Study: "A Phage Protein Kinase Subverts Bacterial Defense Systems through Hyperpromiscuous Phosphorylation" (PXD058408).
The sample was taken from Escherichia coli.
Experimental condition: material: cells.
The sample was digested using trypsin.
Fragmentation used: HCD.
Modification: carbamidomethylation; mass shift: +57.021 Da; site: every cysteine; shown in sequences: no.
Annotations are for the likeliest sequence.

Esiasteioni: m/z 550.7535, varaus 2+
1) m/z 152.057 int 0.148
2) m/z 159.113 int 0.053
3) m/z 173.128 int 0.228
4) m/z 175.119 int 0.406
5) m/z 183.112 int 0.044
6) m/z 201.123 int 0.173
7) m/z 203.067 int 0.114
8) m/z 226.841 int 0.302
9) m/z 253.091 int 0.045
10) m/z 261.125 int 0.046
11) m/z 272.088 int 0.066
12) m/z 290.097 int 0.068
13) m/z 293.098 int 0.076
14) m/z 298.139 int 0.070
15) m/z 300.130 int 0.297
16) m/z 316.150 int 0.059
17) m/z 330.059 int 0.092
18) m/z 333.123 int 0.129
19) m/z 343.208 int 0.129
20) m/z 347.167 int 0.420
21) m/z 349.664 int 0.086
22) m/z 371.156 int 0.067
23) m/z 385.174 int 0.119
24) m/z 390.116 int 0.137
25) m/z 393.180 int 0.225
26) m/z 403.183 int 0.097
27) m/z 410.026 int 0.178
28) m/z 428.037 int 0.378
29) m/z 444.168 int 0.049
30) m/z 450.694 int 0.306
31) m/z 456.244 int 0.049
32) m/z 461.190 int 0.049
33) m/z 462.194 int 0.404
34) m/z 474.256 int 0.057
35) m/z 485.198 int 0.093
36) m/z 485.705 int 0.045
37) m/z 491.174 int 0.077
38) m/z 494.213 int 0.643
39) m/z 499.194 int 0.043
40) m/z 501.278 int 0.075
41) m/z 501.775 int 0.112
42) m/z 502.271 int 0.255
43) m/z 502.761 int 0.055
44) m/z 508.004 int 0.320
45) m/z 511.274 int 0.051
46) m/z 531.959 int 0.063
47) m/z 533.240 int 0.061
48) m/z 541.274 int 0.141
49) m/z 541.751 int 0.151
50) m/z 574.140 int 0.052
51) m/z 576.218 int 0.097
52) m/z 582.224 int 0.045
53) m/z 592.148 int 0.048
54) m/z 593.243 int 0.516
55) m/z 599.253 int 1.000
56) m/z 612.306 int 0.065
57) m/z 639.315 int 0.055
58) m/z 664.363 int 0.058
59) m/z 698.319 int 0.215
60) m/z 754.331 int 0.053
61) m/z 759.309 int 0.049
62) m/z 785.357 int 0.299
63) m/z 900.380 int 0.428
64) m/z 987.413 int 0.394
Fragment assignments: y1+ +R 175.119 | y3+ +GD 347.167 | y4+ +D 462.194 | y5+ +H 599.253 | y5++ 300.130 | y6+ +V 698.319 | y6++ 349.664 | y7+ +S 785.357 | y7++ 393.180 | y8+ +D 900.380 | y8++ 450.694 | y9+ +S 987.413 | y9++ 494.213 | b2+ +LS 201.123 | b3+ +D 316.150 | b4+ +S 403.183 | b6+ +VH 639.315 | b7+ +D 754.331 | y5-NH3+ 582.224 | b2-H2O+ 183.112 | b3-H2O+ 298.139 | b4-H2O+ 385.174 | a2+ 173.128 | precursor-H2O++ 541.751 | int(SD) 203.067 | int(HD) 253.091 | int(SDS-H2O) 272.088 | int(SDS) 290.097
Matches:
1. LSDSVHDGDR (99%)
Modifications: none; Formula: C43H69N15O19; Monoisotopic mass: 1099.4894 Da; Share of listed intensity explained: 61%; Cleavages seen: 8 of 9; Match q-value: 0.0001; Protein: UPF0125 protein YfjF (yfjF, P58318); Location: 62-71; Species: Escherichia coli